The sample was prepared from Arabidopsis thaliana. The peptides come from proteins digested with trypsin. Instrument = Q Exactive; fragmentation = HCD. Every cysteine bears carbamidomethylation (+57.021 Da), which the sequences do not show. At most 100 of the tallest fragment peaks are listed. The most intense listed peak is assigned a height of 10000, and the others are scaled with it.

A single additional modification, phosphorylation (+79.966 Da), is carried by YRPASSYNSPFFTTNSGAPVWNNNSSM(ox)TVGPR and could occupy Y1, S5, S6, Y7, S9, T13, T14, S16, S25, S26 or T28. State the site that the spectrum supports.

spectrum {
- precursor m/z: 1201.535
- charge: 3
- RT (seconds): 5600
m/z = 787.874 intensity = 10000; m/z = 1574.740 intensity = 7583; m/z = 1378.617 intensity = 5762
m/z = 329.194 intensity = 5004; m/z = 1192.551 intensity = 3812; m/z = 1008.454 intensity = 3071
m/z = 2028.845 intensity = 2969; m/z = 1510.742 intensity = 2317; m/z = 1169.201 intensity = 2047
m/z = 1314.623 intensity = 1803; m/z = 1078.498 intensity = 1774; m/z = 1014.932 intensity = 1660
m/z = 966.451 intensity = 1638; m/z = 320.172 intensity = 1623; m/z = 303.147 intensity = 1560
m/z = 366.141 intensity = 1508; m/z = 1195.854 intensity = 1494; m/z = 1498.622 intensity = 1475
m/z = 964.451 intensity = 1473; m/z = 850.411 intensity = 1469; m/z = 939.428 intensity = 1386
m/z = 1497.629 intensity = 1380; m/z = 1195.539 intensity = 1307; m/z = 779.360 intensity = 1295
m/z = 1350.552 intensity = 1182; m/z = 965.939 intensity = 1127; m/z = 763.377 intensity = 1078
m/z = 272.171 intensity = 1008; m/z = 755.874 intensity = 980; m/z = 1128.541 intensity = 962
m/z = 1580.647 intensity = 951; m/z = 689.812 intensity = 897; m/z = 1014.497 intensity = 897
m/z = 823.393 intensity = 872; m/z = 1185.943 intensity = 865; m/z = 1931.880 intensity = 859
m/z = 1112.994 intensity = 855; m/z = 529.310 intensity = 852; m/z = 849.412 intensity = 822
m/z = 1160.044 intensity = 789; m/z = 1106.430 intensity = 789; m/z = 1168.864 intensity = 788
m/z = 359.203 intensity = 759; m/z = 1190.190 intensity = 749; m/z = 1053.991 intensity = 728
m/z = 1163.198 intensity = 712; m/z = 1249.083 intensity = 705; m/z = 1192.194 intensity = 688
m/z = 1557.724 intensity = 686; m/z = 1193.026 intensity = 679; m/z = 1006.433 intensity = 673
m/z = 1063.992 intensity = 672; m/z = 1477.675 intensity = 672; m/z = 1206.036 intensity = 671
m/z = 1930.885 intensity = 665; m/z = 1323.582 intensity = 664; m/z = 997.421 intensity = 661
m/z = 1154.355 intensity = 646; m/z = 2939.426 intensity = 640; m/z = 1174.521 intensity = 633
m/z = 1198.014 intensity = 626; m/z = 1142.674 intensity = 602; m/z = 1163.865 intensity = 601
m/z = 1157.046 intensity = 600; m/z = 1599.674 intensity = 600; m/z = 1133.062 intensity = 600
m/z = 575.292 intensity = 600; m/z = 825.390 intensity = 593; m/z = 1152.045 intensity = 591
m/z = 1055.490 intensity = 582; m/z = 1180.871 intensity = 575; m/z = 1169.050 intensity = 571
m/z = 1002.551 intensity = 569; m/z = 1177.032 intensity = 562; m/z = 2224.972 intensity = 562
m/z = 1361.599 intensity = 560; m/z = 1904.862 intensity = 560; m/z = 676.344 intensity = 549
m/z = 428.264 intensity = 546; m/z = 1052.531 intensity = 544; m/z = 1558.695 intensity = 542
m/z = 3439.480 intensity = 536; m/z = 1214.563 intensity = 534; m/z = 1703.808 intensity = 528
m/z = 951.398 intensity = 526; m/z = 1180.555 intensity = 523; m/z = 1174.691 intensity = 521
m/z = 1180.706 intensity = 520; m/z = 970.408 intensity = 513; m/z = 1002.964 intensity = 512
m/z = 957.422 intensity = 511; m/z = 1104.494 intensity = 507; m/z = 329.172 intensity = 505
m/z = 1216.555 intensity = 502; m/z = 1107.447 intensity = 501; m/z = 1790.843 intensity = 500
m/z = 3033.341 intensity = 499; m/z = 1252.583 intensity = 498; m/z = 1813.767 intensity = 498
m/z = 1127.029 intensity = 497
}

b_7 at 825.390 and b_8 at 939.428 will fit S9 but will not fit Y7. What is seen for b_7 at 825.390 and b_8 at 939.428 fits S9 and does not fit S6. When tested against b_5 at 575.292, b_7 at 825.390 and b_8 at 939.428, the placement at S9 holds and the placement at S5 does not. Localized to S9: YRPASSYNS(ph)PFFTTNSGAPVWNNNSSM(ox)TVGPR.

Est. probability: 99%
Marked peaks:
* 272.171 = y_2
* 303.147 = b_2-NH3
* 320.172 = b_2
* 329.194 = y_3
* 428.264 = y_4
* 529.310 = y_5
* 575.292 = b_5
* 676.344 = y_6
* 689.812 = y_12++
* 755.874 = y_14-CH4SO++
* 763.377 = y_7
* 779.360 = y_14-NH3++
* 787.874 = y_14++
* 823.393 = y_15++
* 825.390 = b_7
* 850.411 = y_8
* 939.428 = b_8
* 964.451 = y_9
* 965.939 = b_18-H3PO4++
* 970.408 = b_17-H2O++
* 1002.964 = y_19++
* 1008.454 = b_9-H3PO4
* 1014.497 = y_10-CH4SO
* 1014.932 = b_18++
* 1063.992 = b_20-H3PO4++
* 1078.498 = y_10
* 1106.430 = b_9
* 1112.994 = b_20++
* 1127.029 = y_21++
* 1128.541 = y_11-CH4SO
* 1157.046 = b_21-H3PO4++
* 1168.864 = precursor-H3PO4+++
* 1169.201 = precursor-H3PO4+++ 13C
* 1174.521 = y_11-H2O
* 1192.551 = y_11
* 1195.539 = precursor-H2O+++
* 1195.854 = precursor-NH3+++
* 1206.036 = b_21++
* 1249.083 = y_23++
* 1252.583 = b_11-H3PO4
* 1314.623 = y_12-CH4SO
* 1323.582 = y_24-H2O++
* 1350.552 = b_11
* 1361.599 = y_12-NH3
* 1378.617 = y_12
* 1477.675 = y_13
* 1497.629 = b_12
* 1498.622 = b_12 13C
* 1510.742 = y_14-CH4SO
* 1557.724 = y_14-NH3
* 1574.740 = y_14
* 1580.647 = b_13-H2O
* 1813.767 = b_15
* 1930.885 = b_18-H3PO4
* 1931.880 = b_18-H3PO4 13C
* 2028.845 = b_18
* 2224.972 = b_20